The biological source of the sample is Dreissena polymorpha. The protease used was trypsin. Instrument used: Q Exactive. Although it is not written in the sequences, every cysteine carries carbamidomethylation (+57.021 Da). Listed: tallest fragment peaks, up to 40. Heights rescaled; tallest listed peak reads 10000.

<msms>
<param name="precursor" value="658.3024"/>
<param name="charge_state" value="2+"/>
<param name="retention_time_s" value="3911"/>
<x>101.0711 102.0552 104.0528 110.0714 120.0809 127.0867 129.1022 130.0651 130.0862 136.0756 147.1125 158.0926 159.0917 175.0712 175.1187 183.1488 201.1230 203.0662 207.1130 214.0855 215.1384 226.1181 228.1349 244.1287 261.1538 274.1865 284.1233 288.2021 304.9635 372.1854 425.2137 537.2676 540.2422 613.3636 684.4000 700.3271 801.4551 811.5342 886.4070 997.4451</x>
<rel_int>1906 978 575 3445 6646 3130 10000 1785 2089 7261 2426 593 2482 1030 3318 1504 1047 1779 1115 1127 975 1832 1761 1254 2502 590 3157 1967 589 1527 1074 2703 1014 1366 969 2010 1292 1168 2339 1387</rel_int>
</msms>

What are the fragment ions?
147.11 [y1+ +K], 261.15 [y2+ +N], 537.27 [y4+ +FE], 700.33 [y5+ +Y], 886.41 [y6+ +W], 203.07 [b2+ +DS], 129.10 [y1-H2O+], 130.09 [y1-NH3+], 244.13 [y2-NH3+], 372.19 [y3-H2O+], 997.45 [y7-NH3+], 284.12 [b3-H2O+], 175.07 [a2+], 228.13 [int VQ], 101.07 [Q immonium], 102.06 [E immonium], 120.08 [F immonium], 136.08 [Y immonium], 159.09 [W immonium]

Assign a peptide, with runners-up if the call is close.
DSVQWYFENK
Est. probability: 99%
Next best: none close